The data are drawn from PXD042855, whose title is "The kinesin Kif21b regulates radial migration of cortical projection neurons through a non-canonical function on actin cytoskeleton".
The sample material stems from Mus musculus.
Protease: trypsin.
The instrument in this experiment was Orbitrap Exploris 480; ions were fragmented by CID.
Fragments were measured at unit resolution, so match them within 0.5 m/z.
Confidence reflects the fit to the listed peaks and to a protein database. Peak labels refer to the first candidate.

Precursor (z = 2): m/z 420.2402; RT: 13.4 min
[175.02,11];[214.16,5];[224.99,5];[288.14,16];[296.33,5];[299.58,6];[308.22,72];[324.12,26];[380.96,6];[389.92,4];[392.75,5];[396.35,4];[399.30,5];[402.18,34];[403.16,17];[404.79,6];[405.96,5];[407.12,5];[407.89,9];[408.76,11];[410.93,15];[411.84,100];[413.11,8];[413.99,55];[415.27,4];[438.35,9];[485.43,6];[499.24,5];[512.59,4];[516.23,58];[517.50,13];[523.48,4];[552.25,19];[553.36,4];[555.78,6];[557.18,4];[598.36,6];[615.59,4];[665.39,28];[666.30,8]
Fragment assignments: 175.02 y(1); 288.14 y(2); 407.12 y(3)-H2O; 415.27 b(4); 552.25 b(5); 553.36 b(5) 13C; 665.39 b(6); 666.30 b(6) 13C
Peptide call: DVLSHLR [85%]
Modifications: none; Formula: C36H62N12O11; Calculated monoisotopic mass: 838.4661 Da; Precursor error: -0.3 ppm; Bond coverage: 3 of 6; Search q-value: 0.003; Protein: RUN and FYVE domain-containing protein 2 (Rufy2, Q8R4C2)